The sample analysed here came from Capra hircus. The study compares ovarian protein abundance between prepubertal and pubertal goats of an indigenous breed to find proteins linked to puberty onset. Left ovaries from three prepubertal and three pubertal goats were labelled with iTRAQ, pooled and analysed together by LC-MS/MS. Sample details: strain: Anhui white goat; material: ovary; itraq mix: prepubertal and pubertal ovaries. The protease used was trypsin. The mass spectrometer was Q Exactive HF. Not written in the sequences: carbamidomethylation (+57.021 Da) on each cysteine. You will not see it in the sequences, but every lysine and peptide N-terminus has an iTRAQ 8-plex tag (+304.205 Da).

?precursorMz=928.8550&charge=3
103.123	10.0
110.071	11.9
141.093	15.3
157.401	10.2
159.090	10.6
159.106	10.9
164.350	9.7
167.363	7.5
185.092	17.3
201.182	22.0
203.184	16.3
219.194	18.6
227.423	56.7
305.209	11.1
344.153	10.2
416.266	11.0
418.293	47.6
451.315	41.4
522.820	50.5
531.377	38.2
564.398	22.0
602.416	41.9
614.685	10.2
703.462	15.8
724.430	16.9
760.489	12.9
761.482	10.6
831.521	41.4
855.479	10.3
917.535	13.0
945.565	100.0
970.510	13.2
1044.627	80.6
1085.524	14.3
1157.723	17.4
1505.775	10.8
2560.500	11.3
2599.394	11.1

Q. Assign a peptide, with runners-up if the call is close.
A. ILATGANVILTTGGIDDMCLK (very strong)

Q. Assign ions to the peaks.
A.
305.209: cleaved tag
344.153: internal-TGAN
418.293: b1+
451.315: y1+
531.377: b2+
564.398: y2+
602.416: b3+
703.462: b4+
724.430: y3+
760.489: b5+
831.521: b6+
855.479: y4+
945.565: b7+
970.510: y5+
1044.627: b8+
1085.524: y6+
1157.723: b9+